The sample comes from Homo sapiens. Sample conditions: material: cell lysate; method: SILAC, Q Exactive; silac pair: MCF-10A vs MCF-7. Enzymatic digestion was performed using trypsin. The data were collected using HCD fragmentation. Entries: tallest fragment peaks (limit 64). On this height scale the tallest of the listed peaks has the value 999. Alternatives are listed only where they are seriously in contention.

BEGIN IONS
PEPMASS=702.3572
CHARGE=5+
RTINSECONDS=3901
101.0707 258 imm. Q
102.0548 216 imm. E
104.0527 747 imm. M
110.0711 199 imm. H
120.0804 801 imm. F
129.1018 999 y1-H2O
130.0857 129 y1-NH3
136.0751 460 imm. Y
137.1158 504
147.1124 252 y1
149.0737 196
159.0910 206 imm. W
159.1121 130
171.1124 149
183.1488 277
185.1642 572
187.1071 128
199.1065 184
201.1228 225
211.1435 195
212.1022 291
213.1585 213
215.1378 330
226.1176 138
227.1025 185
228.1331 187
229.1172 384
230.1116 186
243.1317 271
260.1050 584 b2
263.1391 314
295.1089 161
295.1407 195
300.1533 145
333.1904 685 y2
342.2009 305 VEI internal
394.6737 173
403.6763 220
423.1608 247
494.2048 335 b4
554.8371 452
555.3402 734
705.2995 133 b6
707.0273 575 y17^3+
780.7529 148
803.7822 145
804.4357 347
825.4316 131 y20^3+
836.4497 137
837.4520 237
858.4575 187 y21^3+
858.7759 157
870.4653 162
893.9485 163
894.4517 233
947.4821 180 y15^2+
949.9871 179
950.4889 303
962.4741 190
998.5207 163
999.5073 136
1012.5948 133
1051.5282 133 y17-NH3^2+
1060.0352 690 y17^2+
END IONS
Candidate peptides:
#1 MQYAPNTQVEILPQGHESPIFKQFFKDWK picked at isotope +1 0.90
Modifications: none
Intensity explained: 45%
Cleavages seen: 9 of 28
Observed mass: 3506.750 Da (M+1 peak)
Residues whose order the peaks leave open: M1-Q2, Y3-A4, P5-N6, T7-Q8, E10-L12, P13-Q14, G15-D27